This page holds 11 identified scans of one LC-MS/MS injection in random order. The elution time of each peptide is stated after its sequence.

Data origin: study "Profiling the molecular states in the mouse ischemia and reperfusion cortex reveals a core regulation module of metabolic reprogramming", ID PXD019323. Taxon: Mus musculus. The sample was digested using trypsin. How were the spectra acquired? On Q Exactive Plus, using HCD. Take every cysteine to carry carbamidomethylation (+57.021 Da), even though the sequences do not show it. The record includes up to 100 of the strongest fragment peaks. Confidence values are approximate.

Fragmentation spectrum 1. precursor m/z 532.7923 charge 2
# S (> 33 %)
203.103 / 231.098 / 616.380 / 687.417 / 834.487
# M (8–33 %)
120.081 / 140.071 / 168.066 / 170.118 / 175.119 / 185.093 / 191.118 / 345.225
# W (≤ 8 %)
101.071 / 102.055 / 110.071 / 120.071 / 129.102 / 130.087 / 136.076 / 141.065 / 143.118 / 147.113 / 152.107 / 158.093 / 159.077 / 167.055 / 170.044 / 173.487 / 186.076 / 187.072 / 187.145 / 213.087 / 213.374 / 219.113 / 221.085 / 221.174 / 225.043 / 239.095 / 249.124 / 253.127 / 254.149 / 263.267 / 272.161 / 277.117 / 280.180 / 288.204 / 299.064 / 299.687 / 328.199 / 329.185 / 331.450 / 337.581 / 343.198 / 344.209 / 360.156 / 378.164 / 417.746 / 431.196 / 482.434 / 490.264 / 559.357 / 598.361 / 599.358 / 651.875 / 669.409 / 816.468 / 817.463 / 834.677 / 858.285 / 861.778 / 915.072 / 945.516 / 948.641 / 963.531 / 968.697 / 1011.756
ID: TEFAGK[hydroxyisobutyryl]GLR
Est. probability: 90%
Fragment annotation:
mz,ion
102.055,imm E
120.081,imm F
158.093,y1-NH3+
175.119,y1+
191.118,int FA-CO
203.103,a2+
213.087,b2-H2O+
219.113,int FA
231.098,b2+
249.124,int EF-CO
272.161,int GK[hydroxyisobutyryl]
277.117,int EF
280.180,y4++
288.204,y2+
328.199,y3-NH3+
329.185,int GK[hydroxyisobutyryl]G
343.198,int AGK[hydroxyisobutyryl]
344.209,y6++
345.225,y3+
360.156,b3-H2O+
378.164,b3+
417.746,y7++
431.196,b4-H2O+
490.264,int FAGK[hydroxyisobutyryl]
559.357,y4+
599.358,y5-NH3+
616.380,y5+
687.417,y6+
817.463,y7-NH3+
834.487,y7+
945.516,y8-H2O+
963.531,y8+
Recorded at 18.6 min

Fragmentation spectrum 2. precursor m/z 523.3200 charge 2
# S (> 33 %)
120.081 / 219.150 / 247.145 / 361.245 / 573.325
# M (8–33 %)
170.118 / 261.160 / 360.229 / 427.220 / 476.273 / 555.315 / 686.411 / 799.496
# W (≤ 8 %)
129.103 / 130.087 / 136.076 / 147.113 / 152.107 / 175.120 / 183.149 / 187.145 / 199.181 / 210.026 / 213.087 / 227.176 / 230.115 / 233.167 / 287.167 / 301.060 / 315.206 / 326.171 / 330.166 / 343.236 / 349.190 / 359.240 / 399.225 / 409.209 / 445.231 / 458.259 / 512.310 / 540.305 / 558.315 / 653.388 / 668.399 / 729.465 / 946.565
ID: VFLLPDK[hydroxyisobutyryl]K
Est. probability: 90%
Fragment annotation:
mz,ion
120.081,imm F
129.103,y1-H2O+
130.087,y1-NH3+
147.113,y1+
199.181,int LL-CO
213.087,int PD
219.150,a2+
227.176,int LL
233.167,int FL-CO
247.145,b2+
261.160,int FL
287.167,y4++
326.171,int LPD
330.166,int DK[hydroxyisobutyryl]
343.236,y2-H2O+
360.229,b3+
361.245,y2+
427.220,int PDK[hydroxyisobutyryl]
458.259,y3-H2O+
476.273,y3+
540.305,int LPDK[hydroxyisobutyryl]
555.315,y4-H2O+
573.325,y4+
668.399,y5-H2O+
686.411,y5+
799.496,y6+
946.565,y7+
Recorded at 31.7 min

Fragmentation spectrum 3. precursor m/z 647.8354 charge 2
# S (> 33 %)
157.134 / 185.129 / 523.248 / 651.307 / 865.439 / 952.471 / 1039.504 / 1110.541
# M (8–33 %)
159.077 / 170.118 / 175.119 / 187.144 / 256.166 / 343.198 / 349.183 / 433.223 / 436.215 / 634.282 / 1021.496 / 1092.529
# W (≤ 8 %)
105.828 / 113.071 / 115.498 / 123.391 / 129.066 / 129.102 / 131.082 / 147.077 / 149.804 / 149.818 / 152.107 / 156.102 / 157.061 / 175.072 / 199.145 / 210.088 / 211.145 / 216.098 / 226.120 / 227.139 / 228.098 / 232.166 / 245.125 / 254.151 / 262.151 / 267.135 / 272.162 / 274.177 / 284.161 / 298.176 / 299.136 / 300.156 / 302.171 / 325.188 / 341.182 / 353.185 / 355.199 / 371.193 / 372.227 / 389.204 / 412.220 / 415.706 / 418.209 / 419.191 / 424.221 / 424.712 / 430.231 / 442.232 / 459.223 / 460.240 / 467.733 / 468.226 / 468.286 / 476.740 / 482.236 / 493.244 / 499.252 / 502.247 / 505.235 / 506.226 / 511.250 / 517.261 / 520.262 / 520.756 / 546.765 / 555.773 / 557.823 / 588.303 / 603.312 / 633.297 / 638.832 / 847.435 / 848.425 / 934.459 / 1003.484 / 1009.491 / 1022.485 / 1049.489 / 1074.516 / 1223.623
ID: ALASSK[hydroxyisobutyryl]QSSSSR
Est. probability: 90%
Fragment annotation:
mz,ion
131.082,int AS-CO
147.077,int SS-CO
157.061,int SS-H2O
157.134,a2+
159.077,int AS
175.072,int SS
175.119,y1+
185.129,b2+
216.098,int QS
245.125,y2-NH3+
254.151,int LAS-H2O
256.166,b3+
262.151,y2+
272.162,int LAS
274.177,int SK[hydroxyisobutyryl]-CO
284.161,int SK[hydroxyisobutyryl]-H2O
302.171,int SK[hydroxyisobutyryl]
325.188,b4-H2O+
343.198,b4+
349.183,y3+
371.193,int SSK[hydroxyisobutyryl]-H2O
389.204,int SSK[hydroxyisobutyryl]
412.220,b5-H2O+
418.209,y4-H2O+
419.191,y4-NH3+
424.221,y7-H2O++
424.712,y7-NH3++
430.231,b5+
433.223,y7++
436.215,y4+
460.240,int ASSK[hydroxyisobutyryl]
467.733,y8-H2O++
468.226,y8-NH3++
476.740,y8++
505.235,y5-H2O+
506.226,y5-NH3+
511.250,y9-H2O++
517.261,b10++
523.248,y5+
546.765,y10-H2O++
555.773,y10++
603.312,y11-H2O++
633.297,y6-H2O+
634.282,y6-NH3+
638.832,p-H2O++
651.307,y6+
847.435,y7-H2O+
865.439,y7+
934.459,y8-H2O+
952.471,y8+
1021.496,y9-H2O+
1022.485,y9-NH3+
1039.504,y9+
1092.529,y10-H2O+
1110.541,y10+
1223.623,y11+
Recorded at 6.7 min

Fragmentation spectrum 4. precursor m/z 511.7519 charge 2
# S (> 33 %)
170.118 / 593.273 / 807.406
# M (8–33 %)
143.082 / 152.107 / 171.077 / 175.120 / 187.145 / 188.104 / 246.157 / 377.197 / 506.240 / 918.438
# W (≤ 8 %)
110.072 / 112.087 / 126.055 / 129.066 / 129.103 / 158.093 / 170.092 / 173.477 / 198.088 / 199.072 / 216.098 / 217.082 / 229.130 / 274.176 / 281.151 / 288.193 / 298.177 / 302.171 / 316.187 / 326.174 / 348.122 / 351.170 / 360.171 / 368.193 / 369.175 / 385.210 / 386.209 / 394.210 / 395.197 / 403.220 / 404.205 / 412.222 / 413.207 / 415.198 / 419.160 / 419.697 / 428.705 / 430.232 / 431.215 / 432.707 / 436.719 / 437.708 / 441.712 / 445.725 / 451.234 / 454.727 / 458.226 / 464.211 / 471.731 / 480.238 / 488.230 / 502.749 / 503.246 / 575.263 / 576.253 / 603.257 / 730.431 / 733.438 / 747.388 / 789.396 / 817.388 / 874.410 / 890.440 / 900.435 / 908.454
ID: NTK[hydroxyisobutyryl]SEMAR
Est. probability: 90%
Fragment annotation:
mz,ion
112.087,imm R-NH3
158.093,y1-NH3+
175.120,y1+
188.104,a2+
198.088,b2-H2O+
199.072,b2-NH3+
216.098,b2+
217.082,int SE
229.130,y2-NH3+
246.157,y2+
274.176,int K[hydroxyisobutyryl]S-CO
288.193,int TK[hydroxyisobutyryl]-CO
298.177,int TK[hydroxyisobutyryl]-H2O
302.171,int K[hydroxyisobutyryl]S
316.187,int TK[hydroxyisobutyryl]
348.122,int SEM
360.171,y3-NH3+
377.197,y3+
385.210,int TK[hydroxyisobutyryl]S-H2O
395.197,y6-H2O++
403.220,int TK[hydroxyisobutyryl]S
404.205,y6++
412.222,b3-H2O+
413.207,b3-NH3+
419.160,int SEMA
430.232,b3+
431.215,int K[hydroxyisobutyryl]SE
445.725,y7-H2O++
454.727,y7++
488.230,y4-H2O+
502.749,p-H2O++
503.246,p-H2O++ 13C
506.240,y4+
575.263,y5-H2O+
593.273,y5+
789.396,y6-H2O+
807.406,y6+
890.440,y7-H2O+
908.454,y7+
Recorded at 7.5 min

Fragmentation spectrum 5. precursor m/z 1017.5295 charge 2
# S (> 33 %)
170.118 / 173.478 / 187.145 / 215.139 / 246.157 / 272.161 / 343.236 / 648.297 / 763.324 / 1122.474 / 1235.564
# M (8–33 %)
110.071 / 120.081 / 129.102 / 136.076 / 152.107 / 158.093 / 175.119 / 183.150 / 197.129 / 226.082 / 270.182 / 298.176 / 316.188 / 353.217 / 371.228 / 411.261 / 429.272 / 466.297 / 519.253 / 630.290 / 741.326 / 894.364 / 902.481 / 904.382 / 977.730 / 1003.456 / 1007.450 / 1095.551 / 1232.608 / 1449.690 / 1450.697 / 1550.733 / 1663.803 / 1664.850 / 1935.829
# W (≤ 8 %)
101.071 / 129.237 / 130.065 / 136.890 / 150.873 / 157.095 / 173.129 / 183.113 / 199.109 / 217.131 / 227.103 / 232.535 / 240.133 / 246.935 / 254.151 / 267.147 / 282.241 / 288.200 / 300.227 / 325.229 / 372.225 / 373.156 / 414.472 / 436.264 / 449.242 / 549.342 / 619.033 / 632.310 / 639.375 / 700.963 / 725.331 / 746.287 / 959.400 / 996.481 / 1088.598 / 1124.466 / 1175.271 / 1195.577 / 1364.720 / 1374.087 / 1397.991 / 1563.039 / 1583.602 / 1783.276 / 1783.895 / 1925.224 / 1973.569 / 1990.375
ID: TIGVITK[hydroxyisobutyryl]LDLMDEGTDAR
Est. probability: 90%
Fragment annotation:
mz,ion
158.093,y1-NH3+
175.119,y1+
187.145,a2+
197.129,b2-H2O+
215.139,b2+
246.157,y2+
254.151,b3-H2O+
270.182,int IGV
272.161,b3+
298.176,int TK[hydroxyisobutyryl]-H2O
316.188,int TK[hydroxyisobutyryl]
343.236,a4+
353.217,b4-H2O+
371.228,b4+
411.261,int ITK[hydroxyisobutyryl]-H2O
429.272,int ITK[hydroxyisobutyryl]
519.253,y5+
630.290,y6-H2O+
648.297,y6+
763.324,y7+
894.364,y8+
1007.450,y9+
1122.474,y10+
1235.564,y11+
1449.690,y12+
1450.697,y12+ 13C
1550.733,y13+
Recorded at 43.0 min

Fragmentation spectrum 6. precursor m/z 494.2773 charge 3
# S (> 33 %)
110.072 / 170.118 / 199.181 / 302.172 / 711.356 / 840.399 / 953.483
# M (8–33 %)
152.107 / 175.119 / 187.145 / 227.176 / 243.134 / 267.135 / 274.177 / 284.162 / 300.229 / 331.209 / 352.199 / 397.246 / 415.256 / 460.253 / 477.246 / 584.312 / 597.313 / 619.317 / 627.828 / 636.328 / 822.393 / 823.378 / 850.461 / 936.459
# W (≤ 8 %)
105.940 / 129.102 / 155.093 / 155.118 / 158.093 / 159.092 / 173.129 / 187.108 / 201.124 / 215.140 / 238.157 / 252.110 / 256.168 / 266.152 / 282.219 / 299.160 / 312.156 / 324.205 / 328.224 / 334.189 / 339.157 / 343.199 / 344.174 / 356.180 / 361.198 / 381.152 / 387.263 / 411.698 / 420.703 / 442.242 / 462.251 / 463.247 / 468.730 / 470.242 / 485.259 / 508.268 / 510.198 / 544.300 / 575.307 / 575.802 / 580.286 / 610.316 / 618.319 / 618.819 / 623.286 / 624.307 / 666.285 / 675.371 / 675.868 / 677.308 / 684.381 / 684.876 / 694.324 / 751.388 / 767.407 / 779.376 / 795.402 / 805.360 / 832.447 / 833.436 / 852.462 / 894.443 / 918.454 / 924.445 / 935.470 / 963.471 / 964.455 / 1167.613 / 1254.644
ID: IISK[hydroxyisobutyryl]IENHEGVR
Est. probability: 90%
Fragment annotation:
mz,ion
110.072,imm H
158.093,y1-NH3+
173.129,int IS-CO
175.119,y1+
199.181,a2+
201.124,int IS
215.140,int IE-CO
227.176,b2+
243.134,int IE
252.110,int NH
274.177,int SK[hydroxyisobutyryl]-CO
284.162,int SK[hydroxyisobutyryl]-H2O
299.160,y5++
300.229,int K[hydroxyisobutyryl]I-CO
302.172,int SK[hydroxyisobutyryl]
328.224,int K[hydroxyisobutyryl]I
331.209,y3+
356.180,y6++
381.152,int ENH
397.246,int ISK[hydroxyisobutyryl]-H2O
411.698,y7-H2O++
415.256,int ISK[hydroxyisobutyryl]
420.703,y7++
442.242,y4-H2O+
460.253,y4+
468.730,y8-NH3++
477.246,y8++
510.198,int ENHE
544.300,int SK[hydroxyisobutyryl]IE
575.307,y9-H2O++
580.286,y5-NH3+
584.312,y9++
597.313,y5+
618.819,y10-H2O++
619.317,y10-NH3++
627.828,y10++
694.324,y6-NH3+
711.356,y6+
822.393,y7-H2O+
823.378,y7-NH3+
840.399,y7+
935.470,y8-H2O+
936.459,y8-NH3+
953.483,y8+
1167.613,y9+
1254.644,y10+
Recorded at 15.9 min

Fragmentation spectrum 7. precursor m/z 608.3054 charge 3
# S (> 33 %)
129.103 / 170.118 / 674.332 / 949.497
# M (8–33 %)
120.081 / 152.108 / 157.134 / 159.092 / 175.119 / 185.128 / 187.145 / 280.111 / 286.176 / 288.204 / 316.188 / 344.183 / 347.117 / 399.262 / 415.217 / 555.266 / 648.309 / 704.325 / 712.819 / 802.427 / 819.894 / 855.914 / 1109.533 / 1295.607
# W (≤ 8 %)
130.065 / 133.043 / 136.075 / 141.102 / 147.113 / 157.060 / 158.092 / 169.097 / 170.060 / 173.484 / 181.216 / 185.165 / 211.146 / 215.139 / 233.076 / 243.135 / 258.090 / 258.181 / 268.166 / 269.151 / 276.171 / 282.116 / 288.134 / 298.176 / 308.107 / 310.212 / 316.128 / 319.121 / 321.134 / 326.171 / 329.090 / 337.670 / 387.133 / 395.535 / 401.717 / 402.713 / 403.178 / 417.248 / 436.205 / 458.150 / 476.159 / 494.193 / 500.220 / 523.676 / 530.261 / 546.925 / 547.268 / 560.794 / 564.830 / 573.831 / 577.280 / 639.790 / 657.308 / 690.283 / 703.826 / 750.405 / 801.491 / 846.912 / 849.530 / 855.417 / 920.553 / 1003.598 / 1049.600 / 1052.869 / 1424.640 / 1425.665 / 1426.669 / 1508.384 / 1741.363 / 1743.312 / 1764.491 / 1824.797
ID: LAK[hydroxyisobutyryl]EWCFKPCEIR
Est. probability: 90%
Fragment annotation:
mz,ion
120.081,imm F
133.043,imm C(cam)
157.134,a2+
158.092,y1-NH3+
159.092,imm W
175.119,y1+
185.128,b2+
215.139,int EI-CO
243.135,int EI
258.090,int PC
258.181,int AK[hydroxyisobutyryl]-CO
276.171,int FK
280.111,int CF-CO
286.176,int AK[hydroxyisobutyryl]
288.134,int EW-CO
288.204,y2+
308.107,int CF
316.128,int EW
316.188,int K[hydroxyisobutyryl]E-CO
319.121,int WC-CO
326.171,int K[hydroxyisobutyryl]E-H2O
337.670,y5++
344.183,int K[hydroxyisobutyryl]E
347.117,int WC
387.133,int PCE
399.262,b3+
401.717,y6++
417.248,y3+
436.205,int CFK
458.150,int EWC-H2O
476.159,int EWC
500.220,int PCEI
530.261,int K[hydroxyisobutyryl]EW
555.266,y8++
577.280,y4+
639.790,y9-NH3++
648.309,y9++
657.308,y5-NH3+
674.332,y5+
703.826,b10++
704.325,y10-NH3++
712.819,y10++
802.427,y6+
819.894,y11++
846.912,y12-NH3++
855.417,y12++
855.914,y12++ 13C
949.497,y7+
1109.533,y8+
1295.607,y9+
1424.640,y10+
Recorded at 29.8 min

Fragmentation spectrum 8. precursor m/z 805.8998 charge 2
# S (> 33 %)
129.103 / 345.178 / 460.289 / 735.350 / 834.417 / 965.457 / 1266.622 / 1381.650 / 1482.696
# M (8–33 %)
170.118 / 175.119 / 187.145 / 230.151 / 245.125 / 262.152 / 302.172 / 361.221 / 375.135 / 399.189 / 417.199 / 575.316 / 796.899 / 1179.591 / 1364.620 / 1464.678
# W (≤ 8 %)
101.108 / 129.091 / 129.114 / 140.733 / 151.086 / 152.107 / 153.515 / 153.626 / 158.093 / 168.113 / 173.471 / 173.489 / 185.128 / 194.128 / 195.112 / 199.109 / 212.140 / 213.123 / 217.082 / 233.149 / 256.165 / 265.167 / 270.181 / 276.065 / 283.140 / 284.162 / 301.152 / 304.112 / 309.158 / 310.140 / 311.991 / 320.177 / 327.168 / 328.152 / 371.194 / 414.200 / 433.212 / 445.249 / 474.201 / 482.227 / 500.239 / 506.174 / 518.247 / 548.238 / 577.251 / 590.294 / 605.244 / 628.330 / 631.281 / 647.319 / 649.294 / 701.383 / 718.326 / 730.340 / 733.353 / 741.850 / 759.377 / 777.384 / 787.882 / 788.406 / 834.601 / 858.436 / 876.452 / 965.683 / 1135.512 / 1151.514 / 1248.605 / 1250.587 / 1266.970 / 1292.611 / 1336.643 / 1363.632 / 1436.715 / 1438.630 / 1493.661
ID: KTDSK[hydroxyisobutyryl]MVCDVVSR
Est. probability: 90%
Fragment annotation:
mz,ion
101.108,a1+
129.114,imm R
158.093,y1-NH3+
175.119,y1+
212.140,b2-H2O+
213.123,b2-NH3+
217.082,int TD
230.151,b2+
245.125,y2-NH3+
262.152,y2+
276.065,int CD
284.162,int SK[hydroxyisobutyryl]-H2O
302.172,int SK[hydroxyisobutyryl]
327.168,b3-H2O+
328.152,b3-NH3+
345.178,b3+
361.221,y3+
375.135,int VCD
399.189,int DSK[hydroxyisobutyryl]-H2O
414.200,b4-H2O+
417.199,int DSK[hydroxyisobutyryl]
433.212,int SK[hydroxyisobutyryl]M
445.249,int K[hydroxyisobutyryl]MV
460.289,y4+
474.201,int VCDV
506.174,int MVCD
518.247,int TDSK[hydroxyisobutyryl]
548.238,int DSK[hydroxyisobutyryl]M
575.316,y5+
590.294,y9++
628.330,b5-H2O+
718.326,y6-NH3+
735.350,y6+
741.850,y12++
759.377,b6-H2O+
777.384,b6+
796.899,p-H2O++
834.417,y7+
858.436,b7-H2O+
876.452,b7+
965.457,y8+
1151.514,b9+
1179.591,y9+
1248.605,y10-H2O+
1250.587,b10+
1266.622,y10+
1363.632,y11-H2O+
1364.620,y11-NH3+
1381.650,y11+
1464.678,y12-H2O+
1482.696,y12+
Recorded at 17.8 min

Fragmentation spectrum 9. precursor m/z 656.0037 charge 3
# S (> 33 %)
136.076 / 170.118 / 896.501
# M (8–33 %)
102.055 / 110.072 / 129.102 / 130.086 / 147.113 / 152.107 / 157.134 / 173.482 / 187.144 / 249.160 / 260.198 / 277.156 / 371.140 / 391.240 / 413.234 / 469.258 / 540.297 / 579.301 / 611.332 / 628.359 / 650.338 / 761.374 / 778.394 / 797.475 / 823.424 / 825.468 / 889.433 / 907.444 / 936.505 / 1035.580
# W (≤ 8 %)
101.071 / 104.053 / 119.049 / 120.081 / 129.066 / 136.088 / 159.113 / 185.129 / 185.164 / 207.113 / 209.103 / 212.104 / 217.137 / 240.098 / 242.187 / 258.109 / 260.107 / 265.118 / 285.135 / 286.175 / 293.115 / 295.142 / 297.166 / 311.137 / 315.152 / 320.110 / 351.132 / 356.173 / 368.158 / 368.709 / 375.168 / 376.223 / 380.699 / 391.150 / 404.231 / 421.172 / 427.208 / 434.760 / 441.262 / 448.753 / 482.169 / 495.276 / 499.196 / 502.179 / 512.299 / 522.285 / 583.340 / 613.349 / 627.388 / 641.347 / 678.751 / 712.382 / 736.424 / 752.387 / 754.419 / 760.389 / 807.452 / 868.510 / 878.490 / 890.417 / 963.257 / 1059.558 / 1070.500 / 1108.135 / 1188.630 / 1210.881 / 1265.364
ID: ALFHAAK[hydroxyisobutyryl]AYEQAGMMLK
Est. probability: 90%
Fragment annotation:
mz,ion
101.071,imm Q
102.055,imm E
104.053,imm M
110.072,imm H
120.081,imm F
129.066,int AG
129.102,y1-H2O+
130.086,y1-NH3+
136.076,imm Y
147.113,y1+
157.134,a2+
185.129,b2+
209.103,int HA
240.098,int EQ-H2O
242.187,y2-H2O+
258.109,int EQ
260.107,int AGM
260.198,y2+
265.118,int YE-CO
285.135,int FH
286.175,int AK[hydroxyisobutyryl]
293.115,int YE
297.166,b6-H2O++
320.110,int GMM
356.173,int FHA
391.150,int AGMM
391.240,y3+
404.231,b7-H2O++
413.234,b7++
421.172,int YEQ
427.208,int FHAA
441.262,a4+
448.753,b8++
469.258,b4+
512.299,a5+
522.285,y4+
540.297,b5+
579.301,y5+
583.340,a6+
611.332,b6+
650.338,y6+
761.374,y7-NH3+
778.394,y7+
807.452,b7-H2O+
825.468,b7+
868.510,a8+
878.490,b8-H2O+
889.433,y8-H2O+
890.417,y8-NH3+
896.501,b8+
907.444,y8+
1059.558,b9+
1070.500,y9+
Recorded at 32.6 min

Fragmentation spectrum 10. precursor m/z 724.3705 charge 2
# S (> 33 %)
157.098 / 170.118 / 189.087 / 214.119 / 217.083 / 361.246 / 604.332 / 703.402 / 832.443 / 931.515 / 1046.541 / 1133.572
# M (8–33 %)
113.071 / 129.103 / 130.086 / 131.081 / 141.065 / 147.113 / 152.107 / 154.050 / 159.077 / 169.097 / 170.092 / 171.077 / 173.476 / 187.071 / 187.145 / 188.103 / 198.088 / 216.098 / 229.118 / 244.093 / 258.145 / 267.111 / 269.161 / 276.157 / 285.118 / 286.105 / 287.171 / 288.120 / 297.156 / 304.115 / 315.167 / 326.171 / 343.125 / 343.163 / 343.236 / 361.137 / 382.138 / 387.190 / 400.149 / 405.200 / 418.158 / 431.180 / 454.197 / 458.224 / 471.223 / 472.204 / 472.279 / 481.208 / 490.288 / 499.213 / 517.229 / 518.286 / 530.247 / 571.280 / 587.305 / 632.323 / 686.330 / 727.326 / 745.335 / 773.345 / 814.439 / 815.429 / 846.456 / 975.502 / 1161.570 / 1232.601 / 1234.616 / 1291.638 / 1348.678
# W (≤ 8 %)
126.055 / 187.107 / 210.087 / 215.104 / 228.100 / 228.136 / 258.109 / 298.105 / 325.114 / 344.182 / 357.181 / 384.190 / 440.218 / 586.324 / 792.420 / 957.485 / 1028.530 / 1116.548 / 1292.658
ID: VGGTSDVEVNEK[hydroxyisobutyryl]K
Est. probability: 90%
Fragment annotation:
mz,ion
129.103,a2+
130.086,y1-NH3+
131.081,int GT-CO
141.065,int GT-H2O
147.113,y1+
157.098,b2+
159.077,int GT
171.077,int TS-H2O
187.107,int DV-CO
189.087,int TS
198.088,int GGT-H2O
214.119,b3+
215.104,int DV
216.098,int GGT
229.118,int VE
244.093,int NE
286.105,int TSD-H2O
287.171,a4+
297.156,b4-H2O+
304.115,int TSD
315.167,b4+
326.171,int EK[hydroxyisobutyryl]-H2O
343.163,int EVN
343.236,y2-H2O+
344.182,int EK[hydroxyisobutyryl]
361.137,int GTSD
361.246,y2+
384.190,b5-H2O+
431.180,int SDVE
440.218,int NEK[hydroxyisobutyryl]-H2O
458.224,int NEK[hydroxyisobutyryl]
472.204,int EVNE
472.279,y3-H2O+
490.288,y3+
499.213,b6-H2O+
517.229,b6+
586.324,y4-H2O+
587.305,y4-NH3+
604.332,y4+
703.402,y5+
727.326,b8-H2O+
745.335,b8+
814.439,y6-H2O+
832.443,y6+
931.515,y7+
1028.530,y8-H2O+
1046.541,y8+
1116.548,y9-NH3+
1133.572,y9+
1234.616,y10+
1291.638,y11+
Recorded at 11.7 min

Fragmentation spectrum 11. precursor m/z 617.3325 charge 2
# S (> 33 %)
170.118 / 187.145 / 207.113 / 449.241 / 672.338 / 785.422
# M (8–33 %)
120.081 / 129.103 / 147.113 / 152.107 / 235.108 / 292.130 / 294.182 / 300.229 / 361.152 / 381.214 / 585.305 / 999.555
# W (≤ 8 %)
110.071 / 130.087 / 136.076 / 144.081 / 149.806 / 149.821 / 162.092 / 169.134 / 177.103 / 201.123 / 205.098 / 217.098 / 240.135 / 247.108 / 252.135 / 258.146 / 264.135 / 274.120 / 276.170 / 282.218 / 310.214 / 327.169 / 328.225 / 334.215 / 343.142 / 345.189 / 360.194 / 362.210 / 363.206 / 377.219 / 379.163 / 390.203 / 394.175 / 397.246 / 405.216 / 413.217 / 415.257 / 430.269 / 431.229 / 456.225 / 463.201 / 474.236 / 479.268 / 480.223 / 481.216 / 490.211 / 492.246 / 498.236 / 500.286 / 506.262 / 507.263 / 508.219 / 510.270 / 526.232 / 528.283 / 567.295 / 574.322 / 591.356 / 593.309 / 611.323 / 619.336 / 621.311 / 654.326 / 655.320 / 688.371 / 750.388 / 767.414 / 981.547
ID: SFK[hydroxyisobutyryl]LSGFSFK
Est. probability: 90%
Fragment annotation:
mz,ion
120.081,imm F
129.103,y1-H2O+
130.087,y1-NH3+
147.113,y1+
177.103,int GF-CO
201.123,int LS
205.098,int GF
207.113,a2+
217.098,b2-H2O+
235.108,b2+
240.135,int LSG-H2O
258.146,int LSG
274.120,int SGF-H2O
276.170,y2-H2O+
292.130,int SGF
294.182,y2+
300.229,int K[hydroxyisobutyryl]L-CO
328.225,int K[hydroxyisobutyryl]L
334.215,int FK[hydroxyisobutyryl]-CO
362.210,int FK[hydroxyisobutyryl]
363.206,y3-H2O+
379.163,int SGFS
381.214,y3+
397.246,int K[hydroxyisobutyryl]LS-H2O
405.216,int LSGF
415.257,int K[hydroxyisobutyryl]LS
431.229,b3-H2O+
449.241,b3+
500.286,y8++
510.270,y4-H2O+
528.283,y4+
567.295,y5-H2O+
585.305,y5+
654.326,y6-H2O+
672.338,y6+
688.371,b6-H2O+
767.414,y7-H2O+
785.422,y7+
981.547,y8-H2O+
999.555,y8+
Recorded at 37.7 min